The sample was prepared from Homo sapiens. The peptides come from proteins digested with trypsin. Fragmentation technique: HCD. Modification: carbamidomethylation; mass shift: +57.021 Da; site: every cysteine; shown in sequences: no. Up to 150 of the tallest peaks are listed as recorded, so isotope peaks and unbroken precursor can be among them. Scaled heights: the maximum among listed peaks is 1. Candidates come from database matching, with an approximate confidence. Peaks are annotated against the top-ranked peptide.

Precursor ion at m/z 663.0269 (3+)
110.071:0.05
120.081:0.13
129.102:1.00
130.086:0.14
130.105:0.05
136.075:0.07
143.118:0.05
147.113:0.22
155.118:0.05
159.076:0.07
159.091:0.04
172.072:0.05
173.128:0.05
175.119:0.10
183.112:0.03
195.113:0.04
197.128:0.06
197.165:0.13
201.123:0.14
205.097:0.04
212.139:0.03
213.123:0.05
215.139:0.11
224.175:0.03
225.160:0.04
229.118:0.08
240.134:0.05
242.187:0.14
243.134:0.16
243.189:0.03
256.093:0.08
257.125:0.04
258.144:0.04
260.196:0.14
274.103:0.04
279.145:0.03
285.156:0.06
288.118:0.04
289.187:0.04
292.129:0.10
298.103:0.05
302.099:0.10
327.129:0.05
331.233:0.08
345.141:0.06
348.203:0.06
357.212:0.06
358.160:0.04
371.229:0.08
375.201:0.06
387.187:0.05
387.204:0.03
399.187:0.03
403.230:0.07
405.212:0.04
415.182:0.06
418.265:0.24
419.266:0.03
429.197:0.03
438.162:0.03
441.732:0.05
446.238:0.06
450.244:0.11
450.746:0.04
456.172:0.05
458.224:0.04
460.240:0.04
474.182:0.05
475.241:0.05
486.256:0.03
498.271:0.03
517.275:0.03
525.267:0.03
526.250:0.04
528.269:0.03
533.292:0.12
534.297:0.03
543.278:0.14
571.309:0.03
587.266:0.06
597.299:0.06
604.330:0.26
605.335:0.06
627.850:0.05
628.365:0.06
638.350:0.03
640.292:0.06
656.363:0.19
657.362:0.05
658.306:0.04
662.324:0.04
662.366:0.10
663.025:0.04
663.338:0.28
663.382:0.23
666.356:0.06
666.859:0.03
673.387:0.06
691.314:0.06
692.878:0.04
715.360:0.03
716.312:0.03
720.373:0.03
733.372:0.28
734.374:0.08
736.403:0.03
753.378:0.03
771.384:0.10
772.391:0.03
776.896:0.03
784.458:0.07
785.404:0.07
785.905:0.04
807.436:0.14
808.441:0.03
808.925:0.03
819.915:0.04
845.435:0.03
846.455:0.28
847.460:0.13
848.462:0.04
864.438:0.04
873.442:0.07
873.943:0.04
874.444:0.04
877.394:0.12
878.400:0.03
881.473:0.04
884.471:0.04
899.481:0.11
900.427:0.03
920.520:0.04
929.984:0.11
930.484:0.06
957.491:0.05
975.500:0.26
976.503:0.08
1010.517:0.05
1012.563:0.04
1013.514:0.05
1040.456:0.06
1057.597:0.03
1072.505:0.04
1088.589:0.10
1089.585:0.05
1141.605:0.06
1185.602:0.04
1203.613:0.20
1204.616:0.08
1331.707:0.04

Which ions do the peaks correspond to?
- 129.102: y1-H2O
- 733.372: y7
- 846.455: y8
- 975.500: y9
- 604.330: y6
- 418.265: y4
- 147.113: y1
- 1203.613: y11
- 656.363: b6
- 243.134: int(LE)
- 242.187: b2
- 543.278: b5
- 130.086: y1-NH3
- 201.123: y4-NH3(2+)
- 260.196: y2
- 847.460: y8 13C
- 533.292: y5
- 929.984: y17(2+)
- 215.139: int(LE-CO)
- 450.244: b8(2+)
- 899.481: b8
- 1088.589: y10
- 302.099: int(EGD)
- 331.233: y3
- 1204.616: y11 13C
- 229.118: int(DL)
- 976.503: y9 13C
- 734.374: y7 13C
- 256.093: int(ADS-H2O)
- 371.229: b3
- 159.076: int(SA)
- 784.458: b7
- 873.442: y16(2+)
- 785.404: b14(2+)
- 666.356: y12(2+)
- 415.182: int(LEGD)
- 1141.605: b10
- 345.141: int(ADSA)
- 628.365: a6
- 605.335: y6 13C
- 930.484: y17(2+) 13C
- 357.212: int(DLK)
- 627.850: b11(2+)
- 1089.585: y10 13C
- 130.105: y1-H2O 13C
- 657.362: b6 13C
- 441.732: b8-NH3(2+)
- 387.187: int(DSAI)
- 957.491: y9-H2O
- 819.915: b15-H2O(2+)
- 450.746: b8(2+) 13C
- 864.438: b16(2+)
- 358.160: int(DLE)
- 526.250: b5-NH3
- 1331.707: y12
- 663.025: precursor(3+)
- 225.160: b2-NH3
- 274.103: int(ADS)
- 874.444: y16(2+) 13C2
- 848.462: y8 13C2
- 873.943: y16(2+) 13C
- 1185.602: y11-H2O
- 881.473: b8-H2O
- 785.905: b14(2+) 13C
- 1012.563: b9
- 258.144: y5-H2O(2+)
- 486.256: int(KDLE)
- 498.271: b9-NH3(2+)
- 429.197: int(LQ(deam)AD)
- 419.266: y4 13C
- 224.175: b2-H2O
- 715.360: y7-H2O
- 808.925: y15(2+)
- 776.896: b14-NH3(2+)
- 525.267: b5-H2O
- 666.859: y12(2+) 13C
- 571.309: b10(2+)
- 638.350: b6-H2O
- 534.297: y5 13C
- 243.189: b2 13C

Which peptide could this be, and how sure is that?
  KLEGDLKDLELQ(deam)ADSAIK (99%)

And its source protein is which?
Myosin-11 (MYH11, P35749), residues 1621 to 1638.

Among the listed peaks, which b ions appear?
b2, b3, b5, b6, b7, b8, b9, b10, b11, b14 and b16.